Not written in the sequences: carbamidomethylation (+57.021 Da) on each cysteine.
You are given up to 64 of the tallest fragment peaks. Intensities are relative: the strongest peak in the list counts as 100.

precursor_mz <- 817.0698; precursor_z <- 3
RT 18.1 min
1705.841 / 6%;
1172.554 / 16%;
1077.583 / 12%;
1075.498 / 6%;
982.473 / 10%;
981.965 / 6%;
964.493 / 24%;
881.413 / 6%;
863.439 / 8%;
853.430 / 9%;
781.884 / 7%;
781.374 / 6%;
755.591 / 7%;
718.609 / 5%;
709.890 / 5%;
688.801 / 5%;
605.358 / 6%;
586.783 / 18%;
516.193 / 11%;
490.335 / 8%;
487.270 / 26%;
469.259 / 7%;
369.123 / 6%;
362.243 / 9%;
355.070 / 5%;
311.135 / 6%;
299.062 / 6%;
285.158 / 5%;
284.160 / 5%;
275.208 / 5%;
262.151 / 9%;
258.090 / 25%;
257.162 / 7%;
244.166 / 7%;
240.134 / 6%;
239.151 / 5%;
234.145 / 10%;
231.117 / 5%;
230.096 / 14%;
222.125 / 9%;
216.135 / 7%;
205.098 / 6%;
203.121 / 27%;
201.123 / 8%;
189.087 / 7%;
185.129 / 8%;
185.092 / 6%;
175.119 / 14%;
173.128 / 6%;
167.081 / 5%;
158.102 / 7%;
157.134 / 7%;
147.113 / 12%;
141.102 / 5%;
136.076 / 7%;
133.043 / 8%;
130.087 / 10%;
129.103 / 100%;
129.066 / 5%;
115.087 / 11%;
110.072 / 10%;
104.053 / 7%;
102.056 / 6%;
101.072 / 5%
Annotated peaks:
101.072,immonium Q
102.056,immonium E
104.053,immonium M
129.103,y(1)-H2O
130.087,y(1)-NH3
133.043,immonium C(cam)
147.113,y(1)
203.121,a(2)
231.117,b(2)
275.208,y(2)
362.243,y(3)
469.259,b(4)-H2O
487.270,b(4)
490.335,y(4)
516.193,int(PSESD)
605.358,y(5)
853.430,y(15)++
863.439,y(7)
964.493,y(8)
981.965,y(17)++
982.473,y(17)++ isotope
1077.583,y(9)
1705.841,y(15)
Suggested sequence: MVKQPCPSESDIITEEDKSKK (prob. 99%)
Modifications: only the fixed ones; Molecular formula: C102H173N27O38S2; Precursor mass error: -0.0 ppm; Protein: PC4 and SFRS1-interacting protein (PSIP1, O75475); Residues: 199-219; Protein's organism: Homo sapiens; Order not shown by the fragments: M1-V2, K3-Q4, P5-C6, P7-I12

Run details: This one is from Homo sapiens. Conditions of this sample: material: peripheral blood mononuclear cells; treatment: inflammatory stimulation plus dexamethasone; extract: nuclear proteins; method: Q Exactive LC-MS/MS. Digestion protease: trypsin. Ions fragmented via HCD.